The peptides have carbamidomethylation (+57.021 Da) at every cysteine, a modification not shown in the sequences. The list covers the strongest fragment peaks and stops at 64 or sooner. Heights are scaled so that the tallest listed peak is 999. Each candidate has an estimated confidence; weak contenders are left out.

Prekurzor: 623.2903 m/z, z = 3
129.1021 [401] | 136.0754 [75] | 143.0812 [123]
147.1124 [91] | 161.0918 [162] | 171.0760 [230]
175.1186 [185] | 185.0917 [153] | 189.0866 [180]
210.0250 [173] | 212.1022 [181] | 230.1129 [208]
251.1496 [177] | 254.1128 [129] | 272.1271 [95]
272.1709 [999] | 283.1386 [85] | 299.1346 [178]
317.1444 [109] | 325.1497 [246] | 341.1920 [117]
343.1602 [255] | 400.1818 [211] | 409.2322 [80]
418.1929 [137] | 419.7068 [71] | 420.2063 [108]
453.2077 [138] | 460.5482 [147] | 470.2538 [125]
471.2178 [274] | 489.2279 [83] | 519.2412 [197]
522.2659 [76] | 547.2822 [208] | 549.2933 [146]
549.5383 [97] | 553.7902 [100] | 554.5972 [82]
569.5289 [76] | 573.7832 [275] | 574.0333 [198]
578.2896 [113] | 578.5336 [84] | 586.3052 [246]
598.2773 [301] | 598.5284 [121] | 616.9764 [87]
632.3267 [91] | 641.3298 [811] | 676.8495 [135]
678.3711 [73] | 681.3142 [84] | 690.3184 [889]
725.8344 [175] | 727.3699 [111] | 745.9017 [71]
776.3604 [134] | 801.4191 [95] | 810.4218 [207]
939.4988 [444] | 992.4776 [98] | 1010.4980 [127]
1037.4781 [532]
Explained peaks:
- 161.0918: a2
- 171.0760: b2-H2O
- 175.1186: y1
- 185.0917: PS internal
- 189.0866: b2
- 212.1022: TQ-H2O internal
- 230.1129: TQ internal
- 254.1128: PSS-H2O internal
- 272.1271: PSS internal
- 272.1709: y2
- 299.1346: b3-H2O
- 317.1444: b3
- 341.1920: y3-H3PO4
- 343.1602: APSS internal
- 400.1818: b4-H2O
- 418.1929: b4
- 470.2538: y9-H3PO4 2+
- 471.2178: b5-H2O
- 489.2279: b5
- 519.2412: y9 2+
- 549.2933: y11-H3PO4 2+
- 598.2773: y11 2+
- 641.3298: y13-H3PO4 2+
- 676.8495: y14-H3PO4 2+
- 681.3142: y13-H2O 2+
- 690.3184: y13 2+
- 725.8344: y14 2+
- 727.3699: y15-H3PO4 2+
- 776.3604: y15 2+
- 939.4988: y9-H3PO4
- 1037.4781: y9
Possible sequences:
  STQTAPSSAPSTGQKS(+79.97)PR [95%]
Precursor mass error: +1.0 ppm
Matched intensity: 64%

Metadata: Sample organism: Mus musculus. Measurements were performed with Q Exactive Plus as the instrument.